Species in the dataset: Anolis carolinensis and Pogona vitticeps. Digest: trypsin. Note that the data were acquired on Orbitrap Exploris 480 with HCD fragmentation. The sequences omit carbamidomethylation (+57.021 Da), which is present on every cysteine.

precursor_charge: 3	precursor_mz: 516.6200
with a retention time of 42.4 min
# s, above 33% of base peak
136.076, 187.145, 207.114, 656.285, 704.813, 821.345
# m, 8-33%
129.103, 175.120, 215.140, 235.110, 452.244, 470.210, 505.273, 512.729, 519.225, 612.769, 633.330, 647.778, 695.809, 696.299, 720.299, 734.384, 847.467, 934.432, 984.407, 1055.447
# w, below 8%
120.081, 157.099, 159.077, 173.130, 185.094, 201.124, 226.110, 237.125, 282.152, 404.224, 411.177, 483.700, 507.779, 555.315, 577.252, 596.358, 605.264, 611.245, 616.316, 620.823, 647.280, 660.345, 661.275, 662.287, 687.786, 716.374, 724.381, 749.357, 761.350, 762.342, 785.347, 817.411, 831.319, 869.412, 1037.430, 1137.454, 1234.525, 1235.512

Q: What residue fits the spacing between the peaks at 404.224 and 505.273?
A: The match is threonine (T): gap 101.049, residue mass 101.048.

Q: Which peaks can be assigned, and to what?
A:
- 175.120: y1+
- 404.224: y3+
- 505.273: y4+
- 633.330: y5+
- 734.384: y6+
- 847.467: y7+
- 215.140: b2+
- 616.316: y5-NH3+
- 716.374: y6-H2O+
- 555.315: b6-H2O+
- 187.145: a2+

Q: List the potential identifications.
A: TIVSTAQITQTTQR
Probability: 99%

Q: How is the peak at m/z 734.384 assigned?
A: The annotation at m/z 734.384 is y6+, which stands for the last 6 residues (TQTTQR), charge 1+.

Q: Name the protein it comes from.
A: Titin (TTN, A0ABM5EUM0, Pogona vitticeps), residues 207 to 220.

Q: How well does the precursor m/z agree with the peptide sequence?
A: m/z calculated: 516.6178. Resulting error: +4.3 ppm.